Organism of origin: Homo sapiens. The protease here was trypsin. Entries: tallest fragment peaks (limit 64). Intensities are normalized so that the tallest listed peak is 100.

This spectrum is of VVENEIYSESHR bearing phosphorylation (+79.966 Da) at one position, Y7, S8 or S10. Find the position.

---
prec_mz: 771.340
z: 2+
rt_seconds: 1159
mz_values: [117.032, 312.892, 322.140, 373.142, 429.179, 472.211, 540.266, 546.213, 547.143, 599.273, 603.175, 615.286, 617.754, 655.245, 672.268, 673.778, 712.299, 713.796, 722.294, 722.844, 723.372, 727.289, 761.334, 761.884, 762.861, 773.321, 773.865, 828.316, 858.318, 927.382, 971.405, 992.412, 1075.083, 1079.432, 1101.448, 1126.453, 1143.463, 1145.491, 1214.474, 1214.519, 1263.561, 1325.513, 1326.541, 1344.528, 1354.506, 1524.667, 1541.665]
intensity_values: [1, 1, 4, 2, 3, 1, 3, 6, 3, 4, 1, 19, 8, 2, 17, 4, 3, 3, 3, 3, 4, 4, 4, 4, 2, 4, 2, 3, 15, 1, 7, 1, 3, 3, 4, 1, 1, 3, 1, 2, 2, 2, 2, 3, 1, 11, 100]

The modification must be on Y7, not on S8, to fit y5 at 615.286 and b7 at 927.382. The evidence from y5 at 615.286, b7 at 927.382 and b9 at 1143.463 fits Y7 and not S10. Site = Y7; peptide = VVENEIY[Phospho]SESHR.

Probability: 99%
Fragment ions: 547.143 is internal-Y[Phospho]SES, 615.286 is y5, 672.268 is y10^2, 858.318 is y6, 927.382 is b7, 971.405 is y7, 1143.463 is b9, 1214.474 is y9, 1325.513 is y10-18, 1541.665 is parent